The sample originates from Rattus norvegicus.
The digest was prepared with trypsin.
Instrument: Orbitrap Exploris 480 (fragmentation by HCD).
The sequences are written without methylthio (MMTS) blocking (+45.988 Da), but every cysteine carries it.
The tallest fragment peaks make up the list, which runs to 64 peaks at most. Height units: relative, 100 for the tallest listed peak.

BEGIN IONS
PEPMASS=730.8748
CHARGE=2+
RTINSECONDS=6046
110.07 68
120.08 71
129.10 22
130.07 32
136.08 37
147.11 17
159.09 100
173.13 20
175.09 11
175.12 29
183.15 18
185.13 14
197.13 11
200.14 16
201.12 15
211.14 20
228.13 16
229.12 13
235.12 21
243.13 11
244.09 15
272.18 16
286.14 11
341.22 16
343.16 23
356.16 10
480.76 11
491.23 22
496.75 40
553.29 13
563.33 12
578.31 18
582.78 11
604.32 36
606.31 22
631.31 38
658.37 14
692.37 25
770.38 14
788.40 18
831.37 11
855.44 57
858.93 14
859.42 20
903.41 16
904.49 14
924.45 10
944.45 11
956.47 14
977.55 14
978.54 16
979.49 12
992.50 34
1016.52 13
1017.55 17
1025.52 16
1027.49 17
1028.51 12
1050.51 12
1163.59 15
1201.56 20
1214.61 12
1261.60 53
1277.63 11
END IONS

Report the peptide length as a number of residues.
Residues: 11.

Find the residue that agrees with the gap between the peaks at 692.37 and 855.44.
Difference 163.07, in line with tyrosine (Y) (residue mass 163.06).

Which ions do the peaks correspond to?
y1 at 175.12; y4 at 563.33; y5 at 692.37; y6 at 855.44; y7 at 992.50; y7^2+ at 496.75; y8^2+ at 553.29; b3 at 356.16; b5 at 606.31; a2 at 197.13; a5 at 578.31; immonium H at 110.07; immonium F at 120.08; immonium Y at 136.08

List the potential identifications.
1. [Gln->pyro-Glu]-QLMLHYEFLQR | 99%

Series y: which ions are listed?
y1, y4, y5, y6, y7 and y8.

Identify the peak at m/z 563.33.
It is y4 at m/z 563.33: the last 4 residues (FLQR), charge 1+.

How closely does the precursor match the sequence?
Calculation gives m/z 730.8714, hence an error of +4.7 ppm.

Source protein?
Complement component C8 beta chain (C8b, P55314), residues 309 to 319.